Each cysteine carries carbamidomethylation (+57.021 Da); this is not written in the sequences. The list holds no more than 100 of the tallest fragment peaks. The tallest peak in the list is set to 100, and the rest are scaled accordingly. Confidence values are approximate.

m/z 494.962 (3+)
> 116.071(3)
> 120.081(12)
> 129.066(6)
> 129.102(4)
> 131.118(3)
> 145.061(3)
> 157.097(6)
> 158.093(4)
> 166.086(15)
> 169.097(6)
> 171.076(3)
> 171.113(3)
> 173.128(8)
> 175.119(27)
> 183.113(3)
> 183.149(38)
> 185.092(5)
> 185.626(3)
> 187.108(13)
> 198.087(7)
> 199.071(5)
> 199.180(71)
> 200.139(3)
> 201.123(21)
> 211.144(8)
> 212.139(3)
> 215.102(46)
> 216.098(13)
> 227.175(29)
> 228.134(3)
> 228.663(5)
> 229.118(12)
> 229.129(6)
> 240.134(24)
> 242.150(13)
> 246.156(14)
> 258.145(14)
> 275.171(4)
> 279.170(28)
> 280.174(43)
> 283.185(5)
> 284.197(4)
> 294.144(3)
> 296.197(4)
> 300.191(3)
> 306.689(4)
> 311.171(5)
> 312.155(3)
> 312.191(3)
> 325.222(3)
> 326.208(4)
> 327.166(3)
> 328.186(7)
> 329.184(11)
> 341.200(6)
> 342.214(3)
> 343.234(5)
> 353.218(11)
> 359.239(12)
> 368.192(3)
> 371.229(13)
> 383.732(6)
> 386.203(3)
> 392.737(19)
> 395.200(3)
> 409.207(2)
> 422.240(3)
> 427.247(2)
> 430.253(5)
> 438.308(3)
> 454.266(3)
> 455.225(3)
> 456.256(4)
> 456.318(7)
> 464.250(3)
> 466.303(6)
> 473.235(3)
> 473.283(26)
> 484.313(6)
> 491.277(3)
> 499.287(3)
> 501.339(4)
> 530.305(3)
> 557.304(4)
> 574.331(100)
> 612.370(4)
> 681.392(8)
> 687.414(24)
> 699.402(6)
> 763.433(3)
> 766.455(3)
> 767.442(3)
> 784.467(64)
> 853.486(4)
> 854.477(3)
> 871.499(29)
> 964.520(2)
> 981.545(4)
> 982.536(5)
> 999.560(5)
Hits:
1. LLGSLQSPITNLAR (99%)
Modifications: none
Chemical formula: C65H115N19O20
Calculated mass: 1481.8566 Da
Explained intensity: 71%
Cleavages seen: 12 of 13
Source protein: Large ribosomal subunit protein uL10 (rplJ, C7G6S3)
Organism: Roseburia intestinalis
Neutral mass: 1481.864 Da
Order not shown by the fragments: none
Peak assignments: 574.331 y5; 199.180 a2; 784.467 y7; 183.149 PI-28 internal; 227.175 b2; 871.499 y8; 175.119 y1; 473.283 y4; 240.134 LGS-18 internal; 687.414 y6; 201.123 SL internal; 392.737 y7^2; 246.156 y2; 258.145 LGS internal; 216.098 QS internal; 242.150 LQ internal; 371.229 b4; 359.239 y3; 353.218 b4-18; 329.184 SLQ internal; 211.144 PI internal; 681.392 b7-18; 173.128 SL-28 internal; 198.087 QS-18 internal; 456.318 a5; 466.303 b5-18; 484.313 b5; 383.732 y7-18^2; 157.097 SP-28 internal; 699.402 b7; 229.129 y2-17; 343.234 a4; 982.536 y9-17; 999.560 y9; 311.171 SLQ-18 internal; 185.092 SP internal; 284.197 b3; 853.486 y8-18; 456.256 y4-17; 158.093 y1-17; 981.545 y9-18; 612.370 b6; 557.304 y5-17; 312.191 PIT internal; 228.134 NL internal; 171.113 LG internal; 767.442 y7-17; 342.214 y3-17; 145.061 GS internal; 766.455 y7-18; 183.113 SL-18 internal; 200.139 NL-28 internal; 491.277 y9-18^2; 854.477 y8-17; 386.203 GSLQ internal; 427.247 y8-18^2

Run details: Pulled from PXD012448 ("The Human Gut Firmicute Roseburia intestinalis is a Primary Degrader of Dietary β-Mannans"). The sample was sourced from Roseburia intestinalis L1-82. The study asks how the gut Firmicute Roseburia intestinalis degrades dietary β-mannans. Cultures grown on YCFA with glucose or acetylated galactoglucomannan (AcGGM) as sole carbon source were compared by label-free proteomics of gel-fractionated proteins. Recorded for this sample: strain: L1-82; genome: PRJNA30005; medium: YCFA with 0.5% acetylated galactoglucomannan; time: mid-exponential phase. Digest: trypsin. Mass spectrometer: Q Exactive. Fragmentation method: HCD.